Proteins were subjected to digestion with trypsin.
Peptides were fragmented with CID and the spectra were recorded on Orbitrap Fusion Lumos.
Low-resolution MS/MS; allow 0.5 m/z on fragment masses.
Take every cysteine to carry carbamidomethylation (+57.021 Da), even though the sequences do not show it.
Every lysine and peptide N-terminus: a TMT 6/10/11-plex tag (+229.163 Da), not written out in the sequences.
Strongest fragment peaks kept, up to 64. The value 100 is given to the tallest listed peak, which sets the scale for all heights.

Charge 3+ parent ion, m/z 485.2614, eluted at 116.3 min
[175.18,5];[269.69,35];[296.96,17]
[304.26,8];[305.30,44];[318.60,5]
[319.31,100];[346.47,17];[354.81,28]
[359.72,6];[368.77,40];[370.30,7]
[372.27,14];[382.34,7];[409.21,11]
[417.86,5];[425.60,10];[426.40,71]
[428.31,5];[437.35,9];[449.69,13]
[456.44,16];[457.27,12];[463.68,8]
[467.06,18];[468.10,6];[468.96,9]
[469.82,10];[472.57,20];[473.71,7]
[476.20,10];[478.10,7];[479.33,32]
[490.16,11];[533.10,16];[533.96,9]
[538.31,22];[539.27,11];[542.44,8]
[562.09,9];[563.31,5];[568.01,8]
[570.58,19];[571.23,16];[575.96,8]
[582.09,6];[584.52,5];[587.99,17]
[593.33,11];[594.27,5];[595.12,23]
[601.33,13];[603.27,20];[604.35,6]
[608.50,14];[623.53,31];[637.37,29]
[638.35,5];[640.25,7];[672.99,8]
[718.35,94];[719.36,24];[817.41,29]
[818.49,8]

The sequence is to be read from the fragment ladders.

Precursor m/z = 485.2614, charge = 3+, neutral mass = 1452.762 Da.

The y ions, taken from the C-terminus, build up from water plus a proton (19.018):
y1 175.18: +156.16 = R
y2 304.26: +129.08 = E
y3 490.16: +185.90 = W
y4 603.27: +113.11 = L/I
y5 718.35: +115.08 = D
y6 817.41: +99.06 = V
Delta mass, final y ion to intact peptide (MH+): 636.36 = an unresolved gap

b series read N-terminus first; origin at a proton (1.007):
b 538.31: +537.30 = an unresolved gap
b 637.37: +99.06 = V

That gives [537.30 Da]VVDLWER; these steps do not settle the rest. Leu and Ile weigh the same, so both are written L.

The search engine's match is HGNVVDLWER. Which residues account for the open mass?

Gap 537.30 -> (tmt)-HGN (537.286)
Whole peptide: calculated 1452.768 Da, measured 1452.762.

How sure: very strong
Interpreted peaks:
y1: 175.18
b3^2: 269.69
y2: 304.26
b4^2: 319.31
b5^2: 368.77
y6^2: 409.21
b6^2: 426.40
precursor-18^3: 479.33
y3: 490.16
b3: 538.31
b8^2: 575.96
y4: 603.27
y4 M+1: 604.35
b4: 637.37
b4 M+1: 638.35
b9^2: 640.25
y5: 718.35
y5 M+1: 719.36
y6: 817.41
y6 M+1: 818.49